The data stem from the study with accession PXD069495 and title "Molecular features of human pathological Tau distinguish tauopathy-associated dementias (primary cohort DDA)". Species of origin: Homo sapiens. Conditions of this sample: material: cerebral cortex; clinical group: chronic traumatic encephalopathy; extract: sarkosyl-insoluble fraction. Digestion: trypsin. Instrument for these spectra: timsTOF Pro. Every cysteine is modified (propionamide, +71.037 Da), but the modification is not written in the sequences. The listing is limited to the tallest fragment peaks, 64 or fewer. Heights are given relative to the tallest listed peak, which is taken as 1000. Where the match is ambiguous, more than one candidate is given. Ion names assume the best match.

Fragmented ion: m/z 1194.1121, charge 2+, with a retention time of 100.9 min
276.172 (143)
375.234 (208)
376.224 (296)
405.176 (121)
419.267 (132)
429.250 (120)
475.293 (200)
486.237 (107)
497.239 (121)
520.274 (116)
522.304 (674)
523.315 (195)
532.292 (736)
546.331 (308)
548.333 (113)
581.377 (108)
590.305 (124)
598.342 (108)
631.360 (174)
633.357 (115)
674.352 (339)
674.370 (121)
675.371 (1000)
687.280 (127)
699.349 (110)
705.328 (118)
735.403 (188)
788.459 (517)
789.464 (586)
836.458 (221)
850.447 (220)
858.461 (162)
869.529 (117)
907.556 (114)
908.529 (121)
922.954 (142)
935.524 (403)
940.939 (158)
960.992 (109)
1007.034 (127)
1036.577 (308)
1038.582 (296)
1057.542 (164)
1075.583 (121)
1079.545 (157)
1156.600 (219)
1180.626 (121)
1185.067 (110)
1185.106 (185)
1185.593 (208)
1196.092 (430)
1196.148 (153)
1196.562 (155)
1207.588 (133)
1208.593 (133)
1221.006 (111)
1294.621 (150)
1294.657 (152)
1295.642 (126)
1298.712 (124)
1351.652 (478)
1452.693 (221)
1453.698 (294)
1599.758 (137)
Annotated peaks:
m/z 675.371: b(6)
m/z 522.304: y(4)
m/z 788.459: b(7)
m/z 1351.652: y(12)
m/z 935.524: b(8)
m/z 546.331: b(5)
m/z 1036.577: b(9)
m/z 376.224: b(3)
m/z 1453.698: y(13) M+1
m/z 1452.693: y(13)
m/z 850.447: y(7)
m/z 1185.593: precursor-NH3(2+)
m/z 375.234: y(3)
m/z 475.293: b(4)
m/z 735.403: y(6)
m/z 1185.106: precursor-H2O(2+)
m/z 1294.621: y(11)
m/z 1599.758: y(14)
m/z 1207.588: y(10)
m/z 1208.593: y(10) M+1
m/z 1075.583: b(10)-H2O
m/z 1180.626: b(11)
Match: LYVVAELFTGSEDLDNVFVTR (confident, 99%)
Modified residues: none | Calculated monoisotopic mass: 2386.2056 Da | Precursor error: +1.7 ppm | Explained intensity: 47% | Bond coverage: 13 of 20 | Protein match: Glycogen debranching enzyme (AGL, P35573) | Position in protein: 550-570 | Order taken from the database: L1-V3, E12-L14, N16-V17, V19-R21